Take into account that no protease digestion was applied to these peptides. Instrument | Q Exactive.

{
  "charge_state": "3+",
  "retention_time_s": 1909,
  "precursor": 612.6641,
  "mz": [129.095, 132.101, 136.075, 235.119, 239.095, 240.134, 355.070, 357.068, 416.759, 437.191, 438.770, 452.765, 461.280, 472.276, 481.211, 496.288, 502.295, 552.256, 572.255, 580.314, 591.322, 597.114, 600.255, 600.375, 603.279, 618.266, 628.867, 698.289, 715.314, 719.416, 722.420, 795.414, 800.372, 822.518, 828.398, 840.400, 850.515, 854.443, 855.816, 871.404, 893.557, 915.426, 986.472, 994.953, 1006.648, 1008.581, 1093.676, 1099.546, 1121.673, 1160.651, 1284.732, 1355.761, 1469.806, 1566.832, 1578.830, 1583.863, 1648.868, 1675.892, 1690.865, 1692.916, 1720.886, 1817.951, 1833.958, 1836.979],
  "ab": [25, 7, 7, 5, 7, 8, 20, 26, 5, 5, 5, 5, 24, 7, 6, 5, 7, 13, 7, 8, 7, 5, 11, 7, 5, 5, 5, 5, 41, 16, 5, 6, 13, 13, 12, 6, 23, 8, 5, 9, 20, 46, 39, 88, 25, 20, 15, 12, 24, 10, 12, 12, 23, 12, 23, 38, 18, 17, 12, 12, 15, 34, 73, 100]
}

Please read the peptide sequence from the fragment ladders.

The precursor is at m/z 612.6641, its charge is 3+, and its neutral mass is 1834.970 Da.

In the y series, reading runs from the C-terminus and begins at water plus a proton (19.018):
y? 481.211: +462.193 = an unread stretch
y? 552.256: +71.045 = A
y? 715.314: +163.058 = Y
y? 828.398: +113.084 = L/I
y? 915.426: +87.028 = S
y? 986.472: +71.046 = A
y? 1099.546: +113.074 = L/I
y? 1578.830: +479.284 = an unread stretch
Last y -> MH+ (whole peptide): 257.15 = perhaps E + K, or R + T (order unknown)

Series: b; read from: N-terminus; start: a proton (1.007):
b? 472.276: +471.269 = an unread stretch
b? 600.375: +128.099 = K
b? 850.515: +250.140 = perhaps H + L/I (order unknown)
b? 1008.581: +158.066 = perhaps A + S, or G + T (order unknown)
b? 1121.673: +113.092 = L/I
b? 1284.732: +163.059 = Y
b? 1355.761: +71.029 = A
b? 1469.806: +114.045 = N
b? 1583.863: +114.057 = N
Last b ion to MH+ minus water: 234.10 = perhaps A + Y, or F + S, or H + P (order unknown)

Across the two ladders, b 472.276 to the complement of y 1578.830: 214.12 = perhaps L/I + T (order unknown)
Across the two ladders, b 600.375 to the complement of y 1099.546: 137.06 = H

Combined: (257.15 Da)(214.12 Da)KHLASLYANN(234.10 Da). These steps give only the mass of each gap. Mass does not tell L from I, so L stands for either.

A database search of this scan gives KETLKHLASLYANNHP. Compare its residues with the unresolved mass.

257.15 Da is KE, whose residues add up to 257.138.
214.12 Da is TL, whose residues add up to 214.132.
234.10 Da is HP, whose residues add up to 234.112.
Total: 1834.969 Da calculated, 1834.970 Da from the precursor.

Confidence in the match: secure, 99%
Peak identities: 136.075 is Y immonium, 235.119 is y2-H2O, 240.134 is b2-H2O, 416.759 is b7-H2O^2+, 437.191 is int(ANNH), 452.765 is b8-NH3^2+, 461.280 is b8^2+, 472.276 is b4, 481.211 is y4, 496.288 is b9-NH3^2+, 552.256 is y5, 600.375 is b5, 698.289 is y6-NH3, 715.314 is y6, 719.416 is b6-H2O, 822.518 is a7, 828.398 is y7, 850.515 is b7, 854.443 is y15^2+, 915.426 is y8, 986.472 is y9, 1008.581 is b9, 1093.676 is a10, 1099.546 is y10, 1121.673 is b10, 1284.732 is b11, 1355.761 is b12, 1469.806 is b13, 1566.832 is b14-NH3, 1578.830 is y14, 1583.863 is b14, 1690.865 is y15-NH3, 1692.916 is a15, 1720.886 is b15